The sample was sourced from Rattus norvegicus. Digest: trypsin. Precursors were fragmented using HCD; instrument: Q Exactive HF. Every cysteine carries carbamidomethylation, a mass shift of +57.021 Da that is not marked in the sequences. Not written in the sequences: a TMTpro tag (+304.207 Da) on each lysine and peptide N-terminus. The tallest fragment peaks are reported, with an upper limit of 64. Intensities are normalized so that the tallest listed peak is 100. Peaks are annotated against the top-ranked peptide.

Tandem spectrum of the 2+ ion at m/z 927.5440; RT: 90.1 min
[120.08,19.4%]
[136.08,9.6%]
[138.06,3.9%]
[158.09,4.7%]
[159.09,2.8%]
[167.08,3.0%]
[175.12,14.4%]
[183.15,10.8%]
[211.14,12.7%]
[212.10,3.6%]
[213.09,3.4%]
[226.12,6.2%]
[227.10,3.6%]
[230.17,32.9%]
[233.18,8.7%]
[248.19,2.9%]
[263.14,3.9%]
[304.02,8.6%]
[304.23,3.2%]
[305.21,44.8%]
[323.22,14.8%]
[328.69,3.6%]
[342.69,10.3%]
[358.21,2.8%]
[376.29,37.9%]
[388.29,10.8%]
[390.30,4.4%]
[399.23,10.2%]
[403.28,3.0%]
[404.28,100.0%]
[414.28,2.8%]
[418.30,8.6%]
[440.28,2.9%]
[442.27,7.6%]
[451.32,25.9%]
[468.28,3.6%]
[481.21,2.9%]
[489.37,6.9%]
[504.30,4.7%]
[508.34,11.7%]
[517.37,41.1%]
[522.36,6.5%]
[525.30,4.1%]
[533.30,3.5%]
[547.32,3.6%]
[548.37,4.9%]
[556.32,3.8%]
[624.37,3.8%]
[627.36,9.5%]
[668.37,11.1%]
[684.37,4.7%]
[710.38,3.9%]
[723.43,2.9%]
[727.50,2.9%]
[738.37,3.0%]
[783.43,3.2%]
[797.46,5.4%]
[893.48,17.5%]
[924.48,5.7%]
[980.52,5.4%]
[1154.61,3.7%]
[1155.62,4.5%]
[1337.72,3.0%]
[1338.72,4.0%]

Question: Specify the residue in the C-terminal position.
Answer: Lysine, symbol K.

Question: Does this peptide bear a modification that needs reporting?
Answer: Nope.

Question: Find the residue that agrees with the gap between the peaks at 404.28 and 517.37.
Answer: With a residue mass of 113.08, leucine or isoleucine (L/I) matches the gap of 113.09.

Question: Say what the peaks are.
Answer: y1+ +K 451.32, y2+ +G 508.34, y3+ +C 668.37, y5+ +PQ 893.48, y6+ +S 980.52, y9+ +PLF 1337.72, b1+ +V 404.28, b2+ +I 517.37, b4+ +PL 727.50, a1+ 376.29, a2+ 489.37, int(IP-CO) 183.15, int(IP) 211.14, int(PQ) 226.12, int(PLF) 358.21, imm(F) 120.08, cleaved tag 305.21, y9+ M+1 1338.72

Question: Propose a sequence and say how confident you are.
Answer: VIPLFSPQCGK
P(correct): 99%

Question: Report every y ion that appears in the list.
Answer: y1, y2, y3, y5, y6 and y9.

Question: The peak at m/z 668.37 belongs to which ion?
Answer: The ion y3+ gives the peak at m/z 668.37; it corresponds to the last 3 residues (CGK), charge 1+.